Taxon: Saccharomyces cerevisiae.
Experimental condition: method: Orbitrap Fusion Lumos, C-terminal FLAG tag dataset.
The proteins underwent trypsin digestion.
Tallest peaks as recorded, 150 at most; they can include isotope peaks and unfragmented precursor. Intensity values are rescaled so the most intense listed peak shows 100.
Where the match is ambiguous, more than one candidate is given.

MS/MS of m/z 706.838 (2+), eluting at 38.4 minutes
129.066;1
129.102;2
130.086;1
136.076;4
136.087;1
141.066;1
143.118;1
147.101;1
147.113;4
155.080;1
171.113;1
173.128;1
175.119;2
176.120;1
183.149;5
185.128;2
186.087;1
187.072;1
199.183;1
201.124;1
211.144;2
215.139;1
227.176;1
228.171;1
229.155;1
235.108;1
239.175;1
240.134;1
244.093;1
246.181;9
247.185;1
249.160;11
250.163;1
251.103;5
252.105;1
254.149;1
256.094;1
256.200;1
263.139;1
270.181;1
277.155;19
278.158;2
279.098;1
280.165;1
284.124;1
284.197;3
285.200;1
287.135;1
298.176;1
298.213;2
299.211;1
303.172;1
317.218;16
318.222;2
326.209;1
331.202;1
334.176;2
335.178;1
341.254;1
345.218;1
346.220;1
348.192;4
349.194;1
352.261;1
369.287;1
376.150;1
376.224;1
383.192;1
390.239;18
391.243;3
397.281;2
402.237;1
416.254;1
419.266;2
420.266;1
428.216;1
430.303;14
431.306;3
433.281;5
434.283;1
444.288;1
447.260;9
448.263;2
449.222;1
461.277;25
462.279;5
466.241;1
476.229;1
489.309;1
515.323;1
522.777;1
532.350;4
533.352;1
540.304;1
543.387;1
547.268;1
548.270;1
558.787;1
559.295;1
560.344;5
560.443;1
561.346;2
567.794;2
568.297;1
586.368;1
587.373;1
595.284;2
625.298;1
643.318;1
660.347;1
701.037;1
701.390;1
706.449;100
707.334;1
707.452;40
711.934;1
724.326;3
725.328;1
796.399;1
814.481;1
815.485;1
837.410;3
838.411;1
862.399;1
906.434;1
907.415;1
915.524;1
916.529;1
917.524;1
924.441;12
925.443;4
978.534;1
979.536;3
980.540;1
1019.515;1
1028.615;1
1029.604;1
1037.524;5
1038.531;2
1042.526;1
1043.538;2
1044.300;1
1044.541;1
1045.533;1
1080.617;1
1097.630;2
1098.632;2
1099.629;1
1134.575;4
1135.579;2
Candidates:
1. DYPLSLEEYQR (99%)
PTMs: none
Molecular formula: C63H93N15O22
Calculated mass: 1411.6620 Da
Intensity explained: 13%
Backbone bonds with an ion: 8 of 10
Protein match: Adenylyltransferase and sulfurtransferase UBA4 (UBA4, P38820)
Location: 36-46
Organism: Saccharomyces cerevisiae
Order not shown by the fragments: D1-Y2, Y9-Q10
Annotated peaks: 136.076 Imm-Y, 175.119 y1+, 176.120 y1+ iso1, 251.103 a2+, 252.105 a2+ iso1, 279.098 b2+, 376.150 b3+, 466.241 y3+, 558.787 y9-H2O++, 567.794 y9++, 568.297 y9++ iso1, 595.284 y4+, 724.326 y5+, 725.328 y5+ iso1, 837.410 y6+, 838.411 y6+ iso1, 906.434 y7-H2O+, 907.415 y7-NH3+, 924.441 y7+, 925.443 y7+ iso1, 1019.515 y8-H2O+, 1037.524 y8+, 1038.531 y8+ iso1, 1134.575 y9+, 1135.579 y9+ iso1